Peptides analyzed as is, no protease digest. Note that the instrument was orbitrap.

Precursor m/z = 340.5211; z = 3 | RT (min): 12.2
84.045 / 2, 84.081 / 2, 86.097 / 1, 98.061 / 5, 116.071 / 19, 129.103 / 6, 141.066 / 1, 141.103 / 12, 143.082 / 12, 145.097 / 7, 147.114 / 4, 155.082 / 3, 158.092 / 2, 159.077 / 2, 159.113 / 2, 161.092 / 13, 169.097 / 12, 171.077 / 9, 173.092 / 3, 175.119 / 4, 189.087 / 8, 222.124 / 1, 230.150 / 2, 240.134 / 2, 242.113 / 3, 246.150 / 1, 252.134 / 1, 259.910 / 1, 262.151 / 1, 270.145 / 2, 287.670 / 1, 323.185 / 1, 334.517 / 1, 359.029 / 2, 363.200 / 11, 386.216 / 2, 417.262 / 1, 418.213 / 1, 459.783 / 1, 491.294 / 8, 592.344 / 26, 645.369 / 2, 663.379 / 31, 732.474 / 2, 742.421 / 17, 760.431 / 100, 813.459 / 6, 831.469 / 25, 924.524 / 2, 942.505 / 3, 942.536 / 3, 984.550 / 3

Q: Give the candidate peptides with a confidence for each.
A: STAPATKTSR
Estimated confidence: high, 99%

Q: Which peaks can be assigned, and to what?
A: 760.43 -> y7+; 663.38 -> y6+; 592.34 -> y5+; 831.47 -> y8+; 742.42 -> y7-H2O+; 161.09 -> a2+; 141.10 -> internal AP-CO; 169.10 -> internal AP; 363.20 -> y3+; 171.08 -> b2-H2O+; 491.29 -> y4+; 189.09 -> b2+; 145.10 -> internal TA-CO; 813.46 -> y8-H2O+; 175.12 -> y1+; 173.09 -> internal TA; 155.08 -> internal TA-H2O; 242.11 -> b3-H2O+; 84.08 -> immonium K-NH3; 270.15 -> internal TAP; 240.13 -> internal APA; 645.37 -> y6-H2O+; 158.09 -> y1-NH3+; 230.15 -> internal TK; 287.67 -> y5-H2O++; 323.19 -> y6-H2O++; 262.15 -> y2+; 334.52 -> p-H2O+++; 246.15 -> y4++; 252.13 -> internal TAP-H2O

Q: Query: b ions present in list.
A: b2.

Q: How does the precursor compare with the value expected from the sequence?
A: A theoretical m/z of 340.5209 puts the error at +0.7 ppm.